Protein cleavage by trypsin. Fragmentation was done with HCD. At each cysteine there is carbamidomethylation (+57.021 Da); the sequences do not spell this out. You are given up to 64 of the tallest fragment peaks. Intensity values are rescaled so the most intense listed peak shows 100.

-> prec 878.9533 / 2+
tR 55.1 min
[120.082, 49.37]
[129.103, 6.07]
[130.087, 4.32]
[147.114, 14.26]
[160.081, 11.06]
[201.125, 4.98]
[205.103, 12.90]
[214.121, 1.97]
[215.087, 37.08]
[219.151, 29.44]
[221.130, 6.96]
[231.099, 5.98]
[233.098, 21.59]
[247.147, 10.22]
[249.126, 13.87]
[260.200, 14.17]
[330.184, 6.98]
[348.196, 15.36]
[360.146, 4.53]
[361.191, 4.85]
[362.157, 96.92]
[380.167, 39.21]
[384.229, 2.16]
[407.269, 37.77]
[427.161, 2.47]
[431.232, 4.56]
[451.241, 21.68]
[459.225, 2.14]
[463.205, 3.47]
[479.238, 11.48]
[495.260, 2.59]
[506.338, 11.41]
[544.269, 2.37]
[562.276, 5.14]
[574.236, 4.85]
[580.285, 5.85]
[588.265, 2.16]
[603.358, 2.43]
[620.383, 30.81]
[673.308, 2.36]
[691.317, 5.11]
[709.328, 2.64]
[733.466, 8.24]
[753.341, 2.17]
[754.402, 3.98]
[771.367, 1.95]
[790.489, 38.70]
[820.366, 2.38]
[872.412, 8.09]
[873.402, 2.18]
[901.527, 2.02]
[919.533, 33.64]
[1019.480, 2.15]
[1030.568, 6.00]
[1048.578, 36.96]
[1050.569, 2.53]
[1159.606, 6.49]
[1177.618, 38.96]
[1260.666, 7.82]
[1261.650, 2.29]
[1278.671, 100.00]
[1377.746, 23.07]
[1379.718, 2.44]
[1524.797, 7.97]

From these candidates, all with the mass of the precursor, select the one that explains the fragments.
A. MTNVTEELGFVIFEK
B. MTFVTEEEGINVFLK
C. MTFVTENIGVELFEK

Answer: B
Tally of matched b and y ions: 3 for A, 18 for B and 11 for C.

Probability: 99%
Peak identities:
120.082 immonium F
129.103 y1-H2O
130.087 y1-NH3
147.114 y1
201.125 int VT
205.103 a2
214.121 int NV
215.087 b2-H2O
219.151 int FV-CO
221.130 int TF-CO
231.099 int TE
233.098 b2
247.147 int FV
249.126 int TF
260.200 y2
330.184 int TFV-H2O
348.196 int TFV
360.146 int TEE
361.191 int NVF
362.157 b3-H2O
380.167 b3
384.229 int GINV
407.269 y3
451.241 a4
479.238 b4
506.338 y4
562.276 b5-H2O
580.285 b5
603.358 y5-NH3
620.383 y5
691.317 b6-H2O
709.328 b6
733.466 y6
790.489 y7
820.366 b7-H2O
901.527 y8-H2O
919.533 y8
1030.568 y9-H2O
1048.578 y9
1159.606 y10-H2O
1177.618 y10
1260.666 y11-H2O
1261.650 y11-NH3
1278.671 y11
1377.746 y12
1524.797 y13